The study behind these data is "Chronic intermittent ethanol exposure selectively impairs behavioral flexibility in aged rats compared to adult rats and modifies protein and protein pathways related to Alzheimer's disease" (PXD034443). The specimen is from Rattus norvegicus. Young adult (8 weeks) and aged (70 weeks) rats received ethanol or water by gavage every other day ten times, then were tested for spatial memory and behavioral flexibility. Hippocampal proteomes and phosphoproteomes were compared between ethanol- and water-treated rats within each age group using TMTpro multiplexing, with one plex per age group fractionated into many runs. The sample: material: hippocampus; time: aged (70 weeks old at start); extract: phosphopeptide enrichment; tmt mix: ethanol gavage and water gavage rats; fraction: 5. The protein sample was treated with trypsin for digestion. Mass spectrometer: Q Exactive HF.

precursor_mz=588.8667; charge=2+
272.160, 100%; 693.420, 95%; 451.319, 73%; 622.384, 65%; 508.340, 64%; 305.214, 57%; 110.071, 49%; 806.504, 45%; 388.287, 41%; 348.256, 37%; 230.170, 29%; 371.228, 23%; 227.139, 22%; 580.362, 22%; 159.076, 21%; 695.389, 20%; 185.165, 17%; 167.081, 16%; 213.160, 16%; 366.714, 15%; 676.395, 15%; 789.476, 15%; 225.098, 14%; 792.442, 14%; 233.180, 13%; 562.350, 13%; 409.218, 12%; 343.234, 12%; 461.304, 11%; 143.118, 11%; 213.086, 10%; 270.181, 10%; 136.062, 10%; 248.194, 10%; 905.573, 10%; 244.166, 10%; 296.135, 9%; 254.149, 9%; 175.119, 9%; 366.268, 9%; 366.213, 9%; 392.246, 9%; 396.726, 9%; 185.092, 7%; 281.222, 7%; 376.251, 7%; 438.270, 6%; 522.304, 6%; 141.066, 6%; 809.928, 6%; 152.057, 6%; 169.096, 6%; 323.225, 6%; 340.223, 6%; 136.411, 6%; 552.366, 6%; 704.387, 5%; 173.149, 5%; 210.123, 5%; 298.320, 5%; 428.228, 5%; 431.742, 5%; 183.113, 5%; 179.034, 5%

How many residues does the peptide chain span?
9 residues long.

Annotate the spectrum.
y1 451.319
y2 508.340
y3 622.384
y4 693.420
y5 806.504
y6 905.573
b2 159.076
b3 272.160
b4 371.228
y4-17 676.395
y5-17 789.476
b2-18 141.066
b3-18 254.149
a3 244.166
a4 343.234
internal-IV-28 185.165
internal-IV 213.160
internal-GIV 270.181
whole tag 305.214

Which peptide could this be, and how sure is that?
TGIVLANGK[TMTpro]
Certainty: almost certain

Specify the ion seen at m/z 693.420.
Identity of m/z 693.420: y4 - the last 4 residues (ANGK), charge 1+.

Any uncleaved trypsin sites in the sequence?
There are none.

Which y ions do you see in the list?
y1, y2, y3, y4, y5 and y6.